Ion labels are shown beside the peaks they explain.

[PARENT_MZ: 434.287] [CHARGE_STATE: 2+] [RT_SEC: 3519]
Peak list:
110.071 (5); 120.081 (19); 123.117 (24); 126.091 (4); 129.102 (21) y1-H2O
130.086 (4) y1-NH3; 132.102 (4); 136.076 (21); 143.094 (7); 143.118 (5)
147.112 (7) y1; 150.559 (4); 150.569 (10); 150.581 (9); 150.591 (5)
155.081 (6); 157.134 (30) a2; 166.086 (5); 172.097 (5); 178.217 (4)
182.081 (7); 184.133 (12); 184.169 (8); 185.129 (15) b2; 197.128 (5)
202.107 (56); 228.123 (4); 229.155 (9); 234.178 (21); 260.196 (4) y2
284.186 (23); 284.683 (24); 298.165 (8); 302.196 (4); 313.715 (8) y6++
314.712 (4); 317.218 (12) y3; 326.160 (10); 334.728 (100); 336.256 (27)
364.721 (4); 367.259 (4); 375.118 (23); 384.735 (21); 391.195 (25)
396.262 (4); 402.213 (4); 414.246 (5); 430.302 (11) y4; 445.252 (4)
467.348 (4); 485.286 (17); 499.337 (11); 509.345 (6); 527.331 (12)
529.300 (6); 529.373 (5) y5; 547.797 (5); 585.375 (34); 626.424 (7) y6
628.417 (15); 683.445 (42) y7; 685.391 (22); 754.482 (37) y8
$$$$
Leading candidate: LAGPVLGLK (confidence 99%)
Formula: C41H74N10O10
Intensity explained: 23%
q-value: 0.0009
Protein's organism: Homo sapiens
Measured neutral mass: 866.559 Da

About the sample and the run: The biological source of the sample is Homo sapiens. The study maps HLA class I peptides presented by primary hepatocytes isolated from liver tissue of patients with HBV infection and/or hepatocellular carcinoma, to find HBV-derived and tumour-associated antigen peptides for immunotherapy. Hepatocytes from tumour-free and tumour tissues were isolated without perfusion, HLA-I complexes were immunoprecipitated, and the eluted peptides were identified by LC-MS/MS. Sample details: extract: HLA-I bound peptides (immunoprecipitation). No enzymatic digestion preceded the measurement of these peptides. The measurements used Orbitrap Fusion Lumos as the mass spectrometer and HCD for fragmentation.